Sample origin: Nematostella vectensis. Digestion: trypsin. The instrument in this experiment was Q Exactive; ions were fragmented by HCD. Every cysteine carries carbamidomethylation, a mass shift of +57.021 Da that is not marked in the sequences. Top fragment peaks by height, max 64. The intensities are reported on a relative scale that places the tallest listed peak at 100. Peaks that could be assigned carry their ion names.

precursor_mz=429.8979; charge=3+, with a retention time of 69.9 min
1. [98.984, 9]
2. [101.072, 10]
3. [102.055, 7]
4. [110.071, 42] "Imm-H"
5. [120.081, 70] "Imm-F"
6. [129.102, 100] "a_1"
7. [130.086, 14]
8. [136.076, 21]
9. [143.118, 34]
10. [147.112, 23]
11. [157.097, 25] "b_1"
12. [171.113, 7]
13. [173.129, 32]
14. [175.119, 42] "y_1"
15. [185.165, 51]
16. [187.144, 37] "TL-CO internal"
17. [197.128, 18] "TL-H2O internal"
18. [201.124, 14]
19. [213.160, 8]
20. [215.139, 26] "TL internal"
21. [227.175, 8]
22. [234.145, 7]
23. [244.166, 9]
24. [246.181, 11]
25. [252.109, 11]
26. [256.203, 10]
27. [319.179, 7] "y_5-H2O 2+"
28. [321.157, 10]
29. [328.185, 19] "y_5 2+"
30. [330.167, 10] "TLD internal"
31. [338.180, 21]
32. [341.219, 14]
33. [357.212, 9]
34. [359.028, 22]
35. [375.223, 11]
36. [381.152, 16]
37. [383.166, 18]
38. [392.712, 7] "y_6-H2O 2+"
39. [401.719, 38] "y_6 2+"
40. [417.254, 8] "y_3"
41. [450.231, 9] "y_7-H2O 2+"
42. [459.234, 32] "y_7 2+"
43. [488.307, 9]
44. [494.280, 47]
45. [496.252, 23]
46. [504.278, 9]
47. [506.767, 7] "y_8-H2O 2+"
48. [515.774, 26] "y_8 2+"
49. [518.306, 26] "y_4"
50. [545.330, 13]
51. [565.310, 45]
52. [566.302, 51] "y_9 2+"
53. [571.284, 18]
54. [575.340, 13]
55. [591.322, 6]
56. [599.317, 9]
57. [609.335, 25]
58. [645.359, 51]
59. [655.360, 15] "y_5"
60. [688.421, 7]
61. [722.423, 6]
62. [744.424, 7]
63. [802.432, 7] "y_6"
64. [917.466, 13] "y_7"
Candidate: [Carbamyl]-LTLDFHTNKR
Probability: 90%
Formula: C56H90N18O17
Theoretical neutral mass: 1286.6731 Da
Mass error: -1.0 ppm
Matched intensity: 48%
Backbone bonds with an ion: 8 of 9
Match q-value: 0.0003
From protein: Small ribosomal subunit protein eS17 (NEMVEDRAFT_v1g192160, A7SPQ4)
Position in protein: 24-33
Neutral mass: 1286.672 Da
Residues whose order the peaks leave open: N8-K9